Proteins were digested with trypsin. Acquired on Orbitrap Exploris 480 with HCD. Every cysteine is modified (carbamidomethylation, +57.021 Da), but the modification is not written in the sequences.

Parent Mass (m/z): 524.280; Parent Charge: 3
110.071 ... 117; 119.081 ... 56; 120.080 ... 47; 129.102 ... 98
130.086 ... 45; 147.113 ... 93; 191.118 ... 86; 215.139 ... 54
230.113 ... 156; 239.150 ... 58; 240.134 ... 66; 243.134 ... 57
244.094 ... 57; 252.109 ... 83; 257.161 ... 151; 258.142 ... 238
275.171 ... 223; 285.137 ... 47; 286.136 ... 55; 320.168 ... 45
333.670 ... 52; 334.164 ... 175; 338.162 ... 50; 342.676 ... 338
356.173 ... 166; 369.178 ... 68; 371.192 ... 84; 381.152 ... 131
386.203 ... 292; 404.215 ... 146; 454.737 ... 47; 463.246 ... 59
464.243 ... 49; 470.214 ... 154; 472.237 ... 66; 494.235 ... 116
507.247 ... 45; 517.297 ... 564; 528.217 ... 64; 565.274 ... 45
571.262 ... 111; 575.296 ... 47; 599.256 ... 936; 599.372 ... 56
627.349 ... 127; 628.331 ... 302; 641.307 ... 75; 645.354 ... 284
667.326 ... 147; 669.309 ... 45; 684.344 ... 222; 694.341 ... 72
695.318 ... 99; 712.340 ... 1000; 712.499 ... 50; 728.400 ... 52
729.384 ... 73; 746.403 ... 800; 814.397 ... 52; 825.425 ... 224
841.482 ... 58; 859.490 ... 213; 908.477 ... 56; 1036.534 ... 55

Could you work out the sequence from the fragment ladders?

The 3+ precursor at m/z 524.280 corresponds to a neutral mass of 1569.818 Da.

y ladder (C-terminus first), start = water + proton (19.018):
y1 147.113: +128.095 = K
y2 275.171: +128.058 = Q
y3 404.215: +129.044 = E
y4 517.297: +113.082 = L/I
y5 645.354: +128.057 = Q
y6 746.403: +101.049 = T
y7 859.490: +113.087 = L/I
Taking the last y ion from MH+ leaves 711.34 = an open gap

b fragments, read from the N-terminus, starting with one proton (1.007):
b 356.173: +355.166 = an open gap
b 470.214: +114.041 = N
b 599.256: +129.042 = E
b 712.340: +113.084 = L/I
b 825.425: +113.085 = L/I

Putting the steps together: <355.166>NELLTQLEQK. This is not a full sequence. L stands for leucine or isoleucine, which have the same mass.

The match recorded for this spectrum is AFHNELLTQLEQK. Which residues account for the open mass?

AFH weighs 355.164, for the gap of 355.166.
Its calculated mass is 1569.815 Da, and the precursor gives 1569.818.

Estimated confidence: 0.99
Assigned peaks: 147.113 -> y1+, 275.171 -> y2+, 404.215 -> y3+, 517.297 -> y4+, 645.354 -> y5+, 746.403 -> y6+, 859.490 -> y7+, 356.173 -> b3+, 470.214 -> b4+, 599.256 -> b5+, 712.340 -> b6+, 825.425 -> b7+, 129.102 -> y1-H2O+, 130.086 -> y1-NH3+, 257.161 -> y2-H2O+, 258.142 -> y2-NH3+, 386.203 -> y3-H2O+, 627.349 -> y5-H2O+, 628.331 -> y5-NH3+, 728.400 -> y6-H2O+, 729.384 -> y6-NH3+, 841.482 -> y7-H2O+, 338.162 -> b3-H2O+, 695.318 -> b6-NH3+, 454.737 -> b8-H2O++, 191.118 -> a2+, 571.262 -> a5+, 684.344 -> a6+, 215.139 -> internal LT, 230.113 -> internal TQ, 243.134 -> internal EL, 244.094 -> internal NE, 252.109 -> internal HN, 285.137 -> internal FH, 371.192 -> internal QLE, 381.152 -> internal HNE, 472.237 -> internal TQLE, 494.235 -> internal HNEL, 528.217 -> internal FHNE, 110.071 -> immonium H, 120.080 -> immonium F